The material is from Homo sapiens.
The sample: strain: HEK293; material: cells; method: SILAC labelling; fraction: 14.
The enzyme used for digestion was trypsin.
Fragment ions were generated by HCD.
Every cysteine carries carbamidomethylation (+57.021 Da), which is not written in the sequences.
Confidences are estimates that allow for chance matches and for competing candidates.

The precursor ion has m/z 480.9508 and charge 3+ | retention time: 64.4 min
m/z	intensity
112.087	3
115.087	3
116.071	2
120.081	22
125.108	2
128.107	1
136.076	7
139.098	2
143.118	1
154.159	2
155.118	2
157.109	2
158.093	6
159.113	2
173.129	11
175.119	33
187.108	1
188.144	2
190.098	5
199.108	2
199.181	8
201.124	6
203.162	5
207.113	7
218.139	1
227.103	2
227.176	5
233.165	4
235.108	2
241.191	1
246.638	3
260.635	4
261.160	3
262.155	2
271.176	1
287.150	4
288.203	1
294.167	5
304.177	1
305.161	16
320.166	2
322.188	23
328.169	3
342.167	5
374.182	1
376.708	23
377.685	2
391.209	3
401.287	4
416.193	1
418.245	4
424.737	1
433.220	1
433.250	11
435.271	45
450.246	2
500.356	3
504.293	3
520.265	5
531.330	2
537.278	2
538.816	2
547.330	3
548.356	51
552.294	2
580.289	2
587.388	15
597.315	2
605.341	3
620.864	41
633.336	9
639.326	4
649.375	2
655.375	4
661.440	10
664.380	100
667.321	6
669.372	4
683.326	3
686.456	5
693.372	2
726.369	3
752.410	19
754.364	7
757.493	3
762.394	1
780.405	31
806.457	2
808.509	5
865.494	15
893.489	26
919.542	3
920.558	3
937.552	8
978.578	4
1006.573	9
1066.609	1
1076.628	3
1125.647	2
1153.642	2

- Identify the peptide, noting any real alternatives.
  LSFREFLLIFR - confident

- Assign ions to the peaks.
  112.087: imm. R-NH3, 120.081: imm. F, 157.109: y1-H2O, 158.093: y1-NH3, 173.129: a2, 175.119: y1, 199.181: int LL-CO, 201.124: b2, 207.113: int SF-CO, 218.139: y3++, 227.176: int LL, 233.165: int FL-CO, 235.108: int SF, 261.160: int FL, 304.177: y2-H2O, 305.161: y2-NH3, 322.188: y2, 391.209: int SFR, 418.245: y3-NH3, 433.220: int FRE, 435.271: y3, 504.293: b4, 531.330: y4-NH3, 538.816: y8-NH3++, 547.330: y8++, 548.356: y4, 580.289: int FREF, 605.341: a5, 620.864: y9++, 633.336: b5, 655.375: y10-H2O++, 661.440: y5, 664.380: y10++, 752.410: a6, 762.394: b6-H2O, 780.405: b6, 808.509: y6, 865.494: a7, 893.489: b7, 919.542: y7-H2O, 937.552: y7, 978.578: a8, 1006.573: b8, 1076.628: y8-NH3

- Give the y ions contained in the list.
  y1, y2, y3, y4, y5, y6, y7, y8, y9 and y10.

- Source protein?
  EF-hand domain-containing protein D2 (EFHD2, Q96C19), residues 148 to 158.